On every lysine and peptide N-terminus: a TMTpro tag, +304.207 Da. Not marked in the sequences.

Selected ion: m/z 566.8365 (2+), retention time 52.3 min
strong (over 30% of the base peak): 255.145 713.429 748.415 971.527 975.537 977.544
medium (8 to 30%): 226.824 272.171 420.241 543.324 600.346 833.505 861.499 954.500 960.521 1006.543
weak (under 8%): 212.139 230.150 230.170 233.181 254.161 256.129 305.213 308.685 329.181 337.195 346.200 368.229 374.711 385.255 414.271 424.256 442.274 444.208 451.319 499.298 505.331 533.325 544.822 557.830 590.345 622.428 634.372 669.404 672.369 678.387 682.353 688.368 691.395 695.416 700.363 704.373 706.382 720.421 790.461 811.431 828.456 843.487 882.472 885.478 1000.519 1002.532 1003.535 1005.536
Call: DITGGLPR, confident, 99%
Elemental formula: C43[13C]7H86N12[15N]2O15
Calculated mass: 1131.6573 Da
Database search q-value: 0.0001
From protein: DNA-directed RNA polymerase subunit beta' (rpoC, Q6MJ10)
Position in protein: 1114-1121
Taxon: Bdellovibrio bacteriovorus
Observed mass: 1131.658 Da
Order not fixed by the main ion series: P7-R8
Matched peaks:
  713.429 y7+
  255.145 y2-NH3+
  748.415 b5+
  861.499 b6+
  420.241 b1+
  272.171 y2+
  833.505 a6+
  600.346 y6+
  533.325 b2+
  634.372 b3+
  499.298 y5+
  691.395 b4+
  442.274 y4+
  557.830 precursor-H2O++
  385.255 y3+
  368.229 y3-NH3+
  329.181 ITGG internal
  305.213 intact tag
  720.421 a5+
  505.331 a2+
  695.416 y7-H2O+
  843.487 b6-H2O+
  254.161 y2-H2O+

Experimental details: Derived from Bdellovibrio bacteriovorus HD100. Sample conditions: strain: HD100 and K-12 MG1655; material: cell pellet; genotype: wild type; medium: Ca/HEPES buffer. Enzymatic digestion was performed using trypsin. The experiment used Orbitrap Fusion Lumos as its mass spectrometer.